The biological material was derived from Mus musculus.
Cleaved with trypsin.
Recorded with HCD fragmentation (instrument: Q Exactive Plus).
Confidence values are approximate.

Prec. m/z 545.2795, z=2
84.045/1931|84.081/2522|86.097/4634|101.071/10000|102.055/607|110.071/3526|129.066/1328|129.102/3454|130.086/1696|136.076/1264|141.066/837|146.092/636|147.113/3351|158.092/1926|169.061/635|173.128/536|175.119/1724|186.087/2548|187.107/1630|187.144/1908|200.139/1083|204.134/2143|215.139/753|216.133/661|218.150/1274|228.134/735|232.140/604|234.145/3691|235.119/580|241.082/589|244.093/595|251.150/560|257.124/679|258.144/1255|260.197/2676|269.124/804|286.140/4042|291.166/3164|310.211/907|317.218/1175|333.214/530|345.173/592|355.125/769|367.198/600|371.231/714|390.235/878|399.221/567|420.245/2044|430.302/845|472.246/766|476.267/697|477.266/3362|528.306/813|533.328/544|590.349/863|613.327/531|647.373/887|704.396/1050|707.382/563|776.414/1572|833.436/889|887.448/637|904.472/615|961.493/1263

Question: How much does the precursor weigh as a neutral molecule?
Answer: 1088.544 Da [(m/z − 1.00728) × 2].

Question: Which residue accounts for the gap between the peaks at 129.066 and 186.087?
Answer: gap=57.021; residue=glycine (G); residue mass=57.021

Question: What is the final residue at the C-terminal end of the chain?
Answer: Lysine, written K.

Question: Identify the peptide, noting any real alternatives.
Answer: (+57.02)-AGQENISVSK - 85%

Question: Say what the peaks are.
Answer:
| m/z | ion |
|---|---|
| 101.07 | a1 |
| 86.10 | Imm-L/I |
| 234.15 | y2 |
| 129.10 | y1-18 |
| 147.11 | y1 |
| 186.09 | b2 |
| 84.08 | Imm-K-17 |
| 420.25 | y4 |
| 84.05 | Imm-E-18 |
| 158.09 | a2 |
| 130.09 | y1-17 |
| 776.41 | y7 |
| 129.07 | b1 |
| 961.49 | y9 |
| 647.37 | y6 |
| 472.25 | y9-18^2 |
| 216.13 | y2-18 |
| 887.45 | y8-17 |
| 904.47 | y8 |
| 102.06 | Imm-E |
| 533.33 | y5 |
| 333.21 | y3 |

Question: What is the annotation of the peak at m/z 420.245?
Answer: m/z: 420.245 | Ion: y4 | Description: the last 4 residues (SVSK), charge 1+